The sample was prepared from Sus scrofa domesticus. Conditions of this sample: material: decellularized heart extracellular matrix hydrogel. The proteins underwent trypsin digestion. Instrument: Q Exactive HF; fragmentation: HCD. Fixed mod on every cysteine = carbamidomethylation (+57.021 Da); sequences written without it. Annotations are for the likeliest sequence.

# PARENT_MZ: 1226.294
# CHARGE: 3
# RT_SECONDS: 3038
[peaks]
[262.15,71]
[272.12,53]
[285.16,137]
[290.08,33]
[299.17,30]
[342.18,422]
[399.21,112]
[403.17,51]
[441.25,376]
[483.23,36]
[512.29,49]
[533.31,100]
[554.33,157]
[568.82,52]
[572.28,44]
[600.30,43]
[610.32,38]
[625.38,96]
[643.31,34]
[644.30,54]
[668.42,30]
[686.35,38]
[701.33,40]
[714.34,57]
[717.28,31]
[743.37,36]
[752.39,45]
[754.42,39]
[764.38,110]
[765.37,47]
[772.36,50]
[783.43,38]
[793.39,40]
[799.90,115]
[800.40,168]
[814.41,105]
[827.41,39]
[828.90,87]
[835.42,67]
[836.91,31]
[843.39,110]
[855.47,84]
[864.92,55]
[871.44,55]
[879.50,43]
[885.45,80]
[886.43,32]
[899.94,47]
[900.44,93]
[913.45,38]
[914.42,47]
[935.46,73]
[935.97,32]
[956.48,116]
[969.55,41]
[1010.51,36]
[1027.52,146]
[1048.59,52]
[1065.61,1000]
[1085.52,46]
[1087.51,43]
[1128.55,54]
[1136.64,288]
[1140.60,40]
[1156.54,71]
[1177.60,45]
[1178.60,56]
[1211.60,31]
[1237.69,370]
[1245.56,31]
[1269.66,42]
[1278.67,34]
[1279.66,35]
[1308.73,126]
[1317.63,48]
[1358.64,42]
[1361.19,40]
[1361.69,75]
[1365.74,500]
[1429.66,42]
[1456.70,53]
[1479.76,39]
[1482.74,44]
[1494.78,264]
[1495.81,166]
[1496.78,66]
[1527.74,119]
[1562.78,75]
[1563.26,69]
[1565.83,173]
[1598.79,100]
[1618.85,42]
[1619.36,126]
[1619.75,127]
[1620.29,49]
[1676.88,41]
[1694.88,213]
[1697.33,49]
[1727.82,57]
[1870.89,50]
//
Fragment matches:
262.15  y2
399.21  y3
512.29  y4
625.38  y5
754.42  y6
855.47  y7
1065.61  y9
533.31  y9++
1136.64  y10
568.82  y10++
1237.69  y11
1308.73  y12
1365.74  y13
1494.78  y14
1565.83  y15
1694.88  y16
1361.19  y26++
285.16  b3
342.18  b4
441.25  b5
554.33  b6
843.39  b8
956.48  b9
1027.52  b10
1527.74  b14
764.38  b14++
1598.79  b15
799.90  b15++
835.42  b16++
899.94  b17++
935.46  b18++
1048.59  y9-NH3
272.12  int EAA
290.08  int CE
299.17  int AAGV
403.17  int LCE
800.40  b15++ M+1
900.44  b17++ M+1
1361.69  y26++ M+1
Top candidate: [Carbamyl]-VAAGVLCELAQDKEAAEAIEAEGATAPLTELLHSR
P(correct): 0.90
Competing matches: none in contention
Modified residues: carbamylation on the N-terminus; Calculated mass: 3675.8414 Da; Matched intensity: 66%; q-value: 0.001; Measured neutral mass: 3675.860 Da